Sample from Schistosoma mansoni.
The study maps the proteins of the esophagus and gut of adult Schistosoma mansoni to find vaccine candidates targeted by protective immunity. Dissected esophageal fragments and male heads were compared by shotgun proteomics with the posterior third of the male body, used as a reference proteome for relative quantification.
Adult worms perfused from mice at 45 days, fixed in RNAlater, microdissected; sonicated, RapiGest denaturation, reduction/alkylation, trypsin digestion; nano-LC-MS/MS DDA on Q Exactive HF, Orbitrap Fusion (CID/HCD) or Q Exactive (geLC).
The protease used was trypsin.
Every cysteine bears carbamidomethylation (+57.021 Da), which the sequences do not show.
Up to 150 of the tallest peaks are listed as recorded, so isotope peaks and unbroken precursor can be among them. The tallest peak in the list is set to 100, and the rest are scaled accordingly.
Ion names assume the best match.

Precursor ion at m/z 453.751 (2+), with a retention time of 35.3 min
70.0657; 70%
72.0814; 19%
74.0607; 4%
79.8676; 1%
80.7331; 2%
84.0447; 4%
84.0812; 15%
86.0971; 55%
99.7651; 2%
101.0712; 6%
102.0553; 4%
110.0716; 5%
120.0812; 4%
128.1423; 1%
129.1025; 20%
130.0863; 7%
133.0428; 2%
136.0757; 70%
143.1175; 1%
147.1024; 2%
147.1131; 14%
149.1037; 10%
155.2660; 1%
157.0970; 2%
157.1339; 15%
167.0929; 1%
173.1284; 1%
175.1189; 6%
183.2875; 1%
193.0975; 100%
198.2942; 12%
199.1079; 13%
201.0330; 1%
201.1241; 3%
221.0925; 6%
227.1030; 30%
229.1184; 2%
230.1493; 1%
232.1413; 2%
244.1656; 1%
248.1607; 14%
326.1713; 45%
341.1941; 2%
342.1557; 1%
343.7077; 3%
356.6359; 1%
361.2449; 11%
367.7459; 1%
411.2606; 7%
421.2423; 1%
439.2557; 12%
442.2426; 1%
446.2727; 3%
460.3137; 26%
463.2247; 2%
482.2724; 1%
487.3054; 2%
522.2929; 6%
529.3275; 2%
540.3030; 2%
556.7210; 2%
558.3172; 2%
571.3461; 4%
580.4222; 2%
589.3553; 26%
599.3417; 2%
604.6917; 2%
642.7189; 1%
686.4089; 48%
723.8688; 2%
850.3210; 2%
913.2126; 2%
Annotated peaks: 147.1131 y1, 248.1607 y2, 361.2449 y3, 460.3137 y4, 589.3553 y5, 686.4089 y6, 343.7077 y6 2+, 221.0925 b2, 129.1025 y1-H2O, 130.0863 y1-NH3, 230.1493 y2-H2O, 571.3461 y5-H2O, 193.0975 a2, 199.1079 internal-PE-CO, 201.1241 internal-EV-CO, 227.1030 internal-PE, 229.1184 internal-EV, 326.1713 internal-PEV, 439.2557 internal-PEVL, 540.3030 internal-PEVLT, 70.0657 imm. P, 72.0814 imm. V, 74.0607 imm. T, 84.0447 imm. E-H2O, 84.0812 imm. K-NH3, 86.0971 imm. L/I, 102.0553 imm. E, 136.0757 imm. Y
Top candidate: GYPEVLTK
Assignment confidence: near certain
Other candidates: nothing close
Formula: C42H67N9O13 | Monoisotopic mass: 905.4858 Da | Share of listed intensity explained: 83% | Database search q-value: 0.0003 | Source protein: Beta-hexosaminidase (G4VHP9) | Protein positions: 267-274 | Species: Schistosoma mansoni